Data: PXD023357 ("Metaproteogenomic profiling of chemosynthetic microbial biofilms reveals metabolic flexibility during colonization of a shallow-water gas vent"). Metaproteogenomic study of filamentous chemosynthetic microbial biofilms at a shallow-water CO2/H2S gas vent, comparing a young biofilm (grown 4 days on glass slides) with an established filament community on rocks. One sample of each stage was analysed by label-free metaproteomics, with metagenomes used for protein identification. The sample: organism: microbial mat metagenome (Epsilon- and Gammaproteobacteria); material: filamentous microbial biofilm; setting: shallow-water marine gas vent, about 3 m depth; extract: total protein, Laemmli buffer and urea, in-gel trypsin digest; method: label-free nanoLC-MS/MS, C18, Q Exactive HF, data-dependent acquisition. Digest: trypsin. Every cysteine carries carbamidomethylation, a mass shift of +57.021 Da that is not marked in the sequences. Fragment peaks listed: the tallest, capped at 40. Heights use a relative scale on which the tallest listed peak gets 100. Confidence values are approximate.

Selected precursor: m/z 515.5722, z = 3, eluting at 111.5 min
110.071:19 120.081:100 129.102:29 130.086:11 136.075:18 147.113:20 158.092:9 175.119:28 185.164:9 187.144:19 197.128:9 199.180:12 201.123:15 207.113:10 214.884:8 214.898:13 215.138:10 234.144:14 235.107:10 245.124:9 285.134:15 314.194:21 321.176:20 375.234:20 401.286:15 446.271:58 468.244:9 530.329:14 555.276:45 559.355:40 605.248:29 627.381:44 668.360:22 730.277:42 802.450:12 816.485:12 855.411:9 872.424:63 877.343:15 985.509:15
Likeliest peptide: HFESGGDFLSFSSK
Reliability: secure
Modified residues: none
Theoretical neutral mass: 1543.6943 Da
Mass error: +0.3 ppm
Cleavages seen: 8 of 13
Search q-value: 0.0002
Observed mass: 1543.695 Da
Peak identities: [(110.07, "immonium H"), (120.08, "immonium F"), (129.10, "y1-H2O"), (130.09, "y1-NH3"), (147.11, "y1"), (234.14, "y2"), (285.13, "b2"), (321.18, "y3"), (468.24, "y4"), (555.28, "y5"), (668.36, "y6"), (730.28, "b7"), (877.34, "b8")]